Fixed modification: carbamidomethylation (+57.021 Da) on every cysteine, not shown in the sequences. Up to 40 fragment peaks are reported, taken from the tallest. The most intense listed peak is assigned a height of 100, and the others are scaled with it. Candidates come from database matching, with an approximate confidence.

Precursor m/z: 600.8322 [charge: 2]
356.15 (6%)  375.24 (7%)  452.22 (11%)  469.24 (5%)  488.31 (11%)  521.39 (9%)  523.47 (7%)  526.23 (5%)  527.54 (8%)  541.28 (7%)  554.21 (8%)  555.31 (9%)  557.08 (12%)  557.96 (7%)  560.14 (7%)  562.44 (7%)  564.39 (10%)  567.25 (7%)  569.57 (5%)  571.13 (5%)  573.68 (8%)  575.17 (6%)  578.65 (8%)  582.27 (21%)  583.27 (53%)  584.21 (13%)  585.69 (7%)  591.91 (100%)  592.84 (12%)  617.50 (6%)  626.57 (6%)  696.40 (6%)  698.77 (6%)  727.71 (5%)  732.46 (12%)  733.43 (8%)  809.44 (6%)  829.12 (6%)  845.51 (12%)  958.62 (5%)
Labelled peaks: 356.15 [b3], 375.24 [y3], 452.22 [b4-NH3], 469.24 [b4], 488.31 [y4], 567.25 [b5-NH3], 591.91 [precursor-H2O++], 617.50 [y5], 696.40 [b6-NH3], 732.46 [y6], 809.44 [b7-NH3], 845.51 [y7], 958.62 [y8]
Ranking: {"QNLLDELVTR": 0.99}
PTMs: none; Molecular formula: C51H89N15O18; Monoisotopic mass: 1199.6510 Da; Explained intensity: 42%; Bond coverage: 6 of 9; Protein match: Syntaxin-8 (STX8, A0A8C0R9U6); Location: 80-89

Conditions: Sample origin: Canis lupus familiaris. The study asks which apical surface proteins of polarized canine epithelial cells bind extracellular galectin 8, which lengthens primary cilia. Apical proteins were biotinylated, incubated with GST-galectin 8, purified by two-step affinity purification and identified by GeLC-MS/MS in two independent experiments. Conditions of this sample: treatment: GST-galectin 8 pull-down; extract: apical biotinylation and two-step affinity purification. The protease here was trypsin. Acquisition details: instrument LTQ Orbitrap Elite, fragmentation CID. Fragment tolerance: 0.5 m/z.